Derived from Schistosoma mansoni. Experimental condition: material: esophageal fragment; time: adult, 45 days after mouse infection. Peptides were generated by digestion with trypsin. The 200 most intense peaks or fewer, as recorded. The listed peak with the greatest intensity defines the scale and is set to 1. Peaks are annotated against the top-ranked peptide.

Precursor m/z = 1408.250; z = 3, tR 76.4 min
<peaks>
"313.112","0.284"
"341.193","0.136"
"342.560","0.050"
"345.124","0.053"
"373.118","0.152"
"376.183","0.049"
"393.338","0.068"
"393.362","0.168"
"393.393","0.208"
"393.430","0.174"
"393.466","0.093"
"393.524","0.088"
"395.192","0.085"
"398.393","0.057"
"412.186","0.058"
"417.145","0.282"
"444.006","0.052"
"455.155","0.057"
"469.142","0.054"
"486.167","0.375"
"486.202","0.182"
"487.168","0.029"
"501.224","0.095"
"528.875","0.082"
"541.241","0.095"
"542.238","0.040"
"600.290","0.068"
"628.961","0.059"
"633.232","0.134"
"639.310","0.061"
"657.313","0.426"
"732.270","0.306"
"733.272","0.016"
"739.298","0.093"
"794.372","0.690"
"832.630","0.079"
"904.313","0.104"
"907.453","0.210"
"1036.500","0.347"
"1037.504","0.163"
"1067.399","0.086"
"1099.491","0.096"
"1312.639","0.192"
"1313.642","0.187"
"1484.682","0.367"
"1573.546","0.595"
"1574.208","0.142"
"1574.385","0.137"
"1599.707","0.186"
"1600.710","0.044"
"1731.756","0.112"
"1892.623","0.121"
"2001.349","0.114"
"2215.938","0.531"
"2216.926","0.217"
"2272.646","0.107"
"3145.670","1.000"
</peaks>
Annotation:
mz,ion
341.193,y3+
373.118,int PDC[+57.0215]
412.186,int FTY
417.145,b3+
486.167,b4-H2O+
486.202,int IPDC[+57.0215]
487.168,b4-H2O+ iso1
501.224,y4+
600.290,y5+
633.232,b5-H2O+
657.313,y6+
732.270,int PDC[+57.0215]LMD
733.272,int PDC[+57.0215]LMD iso1
794.372,y7+
907.453,y8+
1036.500,y9+
1037.504,y9+ iso1
1099.491,y19-H2O++
1312.639,y11+
1313.642,y11+ iso1
1484.682,y13+
1599.707,y14+
1600.710,y14+ iso1
2215.938,y19+
2216.926,y19+ iso1
Interpretation: [+42.0106]-MNESFDDQDTEFTYEIPDC[+57.0215]LMDGDYIEIHGVC[+57.0215]HGK [0.90]
Explained intensity: 55% | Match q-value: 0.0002 | Measured neutral mass: 4221.728 Da | Residues the ladder does not order: M1-E3, S4-I16, P17-M21, G23-D24, Y25-I26, H33-K35